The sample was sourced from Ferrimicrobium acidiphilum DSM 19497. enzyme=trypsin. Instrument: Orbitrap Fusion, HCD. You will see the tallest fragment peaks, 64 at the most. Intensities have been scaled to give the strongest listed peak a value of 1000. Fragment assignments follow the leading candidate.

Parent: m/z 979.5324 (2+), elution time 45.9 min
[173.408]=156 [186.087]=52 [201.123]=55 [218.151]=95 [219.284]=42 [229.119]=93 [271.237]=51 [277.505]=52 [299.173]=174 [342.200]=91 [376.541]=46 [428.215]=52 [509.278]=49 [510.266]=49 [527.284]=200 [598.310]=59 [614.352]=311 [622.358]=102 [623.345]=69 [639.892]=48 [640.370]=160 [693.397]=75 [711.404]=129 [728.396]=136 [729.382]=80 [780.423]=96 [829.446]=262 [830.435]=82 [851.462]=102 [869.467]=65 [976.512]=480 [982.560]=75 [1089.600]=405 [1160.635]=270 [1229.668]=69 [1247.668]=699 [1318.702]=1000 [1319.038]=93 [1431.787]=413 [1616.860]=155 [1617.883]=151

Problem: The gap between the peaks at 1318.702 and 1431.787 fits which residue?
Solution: The peaks are 113.085 apart, matching leucine or isoleucine (L/I) with residue mass 113.084.

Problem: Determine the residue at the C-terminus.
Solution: Lysine, K.

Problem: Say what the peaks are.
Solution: 218.15 [y2 +AK], 614.35 [y6], 728.40 [y7 +N], 829.45 [y8 +T], 976.51 [y9 +F], 1089.60 [y10 +L], 1160.64 [y11 +A], 1247.67 [y12 +S], 1318.70 [y13 +A], 1431.79 [y14 +I], 780.42 [y15^2 +Q], 1616.86 [y16 +G], 229.12 [b2 +Q(+0.98)V], 342.20 [b3 +L], 527.28 [b5 +GQ], 640.37 [b6 +I], 711.40 [b7 +A], 869.47 [b9 +SA], 982.56 [b10 +L], 1229.67 [y12-H2O], 509.28 [b5-H2O], 622.36 [b6-H2O], 623.35 [b6-NH3], 693.40 [b7-H2O], 851.46 [b9-H2O], 201.12 [a2], 186.09 [int. GQ], 299.17 [int. LGQ]

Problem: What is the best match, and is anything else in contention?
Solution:
  Q(+0.98)VLGQIASALFTNPEGLAK: secure, 98%

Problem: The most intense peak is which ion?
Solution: The ion y13 gives the peak at m/z 1318.702; it corresponds to the last 13 residues (ASALFTNPEGLAK), charge 1+.

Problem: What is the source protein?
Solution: Flagellar hook protein FlgE (flgE, A0A0D8FTH9), residues 341 to 359.

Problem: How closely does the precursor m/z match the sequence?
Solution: The calculated m/z equals 979.5333; accordingly, the error equals -0.9 ppm.

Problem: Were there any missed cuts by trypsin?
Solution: No site was missed.